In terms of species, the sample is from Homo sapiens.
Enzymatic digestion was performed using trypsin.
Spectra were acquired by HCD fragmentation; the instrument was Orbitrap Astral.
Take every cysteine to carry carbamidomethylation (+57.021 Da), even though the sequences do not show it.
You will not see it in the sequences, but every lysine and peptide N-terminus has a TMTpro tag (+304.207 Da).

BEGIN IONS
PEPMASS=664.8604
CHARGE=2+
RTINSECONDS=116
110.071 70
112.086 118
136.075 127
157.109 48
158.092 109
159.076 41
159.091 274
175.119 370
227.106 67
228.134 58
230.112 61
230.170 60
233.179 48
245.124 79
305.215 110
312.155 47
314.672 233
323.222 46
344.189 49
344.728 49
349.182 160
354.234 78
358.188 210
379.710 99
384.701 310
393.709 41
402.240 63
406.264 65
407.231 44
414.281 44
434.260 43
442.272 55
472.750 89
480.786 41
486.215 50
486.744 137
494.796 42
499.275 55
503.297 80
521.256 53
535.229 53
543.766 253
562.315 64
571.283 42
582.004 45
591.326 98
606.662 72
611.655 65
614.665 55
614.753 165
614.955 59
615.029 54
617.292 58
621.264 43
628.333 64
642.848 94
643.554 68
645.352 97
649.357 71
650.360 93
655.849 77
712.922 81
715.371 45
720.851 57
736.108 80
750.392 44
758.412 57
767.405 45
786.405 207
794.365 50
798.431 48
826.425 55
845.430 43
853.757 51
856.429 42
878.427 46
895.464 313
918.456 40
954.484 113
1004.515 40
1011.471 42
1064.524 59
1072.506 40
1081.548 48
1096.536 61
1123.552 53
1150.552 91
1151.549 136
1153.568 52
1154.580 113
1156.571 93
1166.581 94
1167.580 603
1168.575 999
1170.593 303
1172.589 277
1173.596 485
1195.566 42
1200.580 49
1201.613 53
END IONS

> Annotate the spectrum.
175.119 y1, 895.464 y7, 136.075 imm Y, 112.086 imm R-NH3, 954.484 b5, 305.215 cleaved tag, 158.092 y1-NH3, 645.352 b3-H2O, 503.297 y4, 245.124 y2-NH3, 655.849 prec-H2O²⁺, 406.264 a1, 562.315 b2, 826.425 b4, 157.109 y1-H2O, 798.431 a4, 767.405 y6, 434.260 b1

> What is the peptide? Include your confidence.
EQTYQLSR - 98%

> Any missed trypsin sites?
Zero.